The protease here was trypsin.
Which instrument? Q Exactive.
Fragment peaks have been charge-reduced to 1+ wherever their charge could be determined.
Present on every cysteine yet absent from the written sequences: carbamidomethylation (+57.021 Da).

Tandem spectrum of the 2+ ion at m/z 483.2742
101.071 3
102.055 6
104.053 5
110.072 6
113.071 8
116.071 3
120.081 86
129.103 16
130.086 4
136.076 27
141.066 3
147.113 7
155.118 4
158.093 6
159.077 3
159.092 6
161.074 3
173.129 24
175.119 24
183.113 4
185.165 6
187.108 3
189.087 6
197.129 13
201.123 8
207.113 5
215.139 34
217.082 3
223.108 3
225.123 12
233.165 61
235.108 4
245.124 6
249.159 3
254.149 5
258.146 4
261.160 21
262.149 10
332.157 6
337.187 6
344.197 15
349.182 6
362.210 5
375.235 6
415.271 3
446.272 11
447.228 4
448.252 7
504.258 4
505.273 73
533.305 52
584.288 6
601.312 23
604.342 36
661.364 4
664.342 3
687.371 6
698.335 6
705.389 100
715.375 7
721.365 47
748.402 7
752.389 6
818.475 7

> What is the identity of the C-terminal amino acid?
R = arginine.

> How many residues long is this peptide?
Number of residues: 9.

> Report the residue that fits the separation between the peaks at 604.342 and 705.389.
That is a gap of 101.047, so it matches threonine (T) (residue mass 101.048).

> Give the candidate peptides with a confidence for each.
FLTVGVSSR
Probability correct: 0.99

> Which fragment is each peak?
120.081  imm(F)
158.093  y1-17
173.129  internal-TV-28
175.119  y1
183.113  internal-TV-18
187.108  internal-VS
197.129  internal-LT-18
201.123  internal-TV
215.139  internal-LT
233.165  a2
245.124  y2-17
258.146  internal-TVG
261.160  b2
262.149  y2
332.157  y3-17
344.197  b3-18
349.182  y3
362.210  b3
448.252  y4
505.273  y5
604.342  y6
705.389  y7
818.475  y8

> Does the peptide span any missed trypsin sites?
Zero.

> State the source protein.
Variant-surface-glycoprotein phospholipase C (P09194), residues 68 to 76.

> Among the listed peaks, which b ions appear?
b2 and b3.

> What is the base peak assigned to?
The signal at m/z 705.389 is annotated y7: the last 7 residues (TVGVSSR), charge 1+.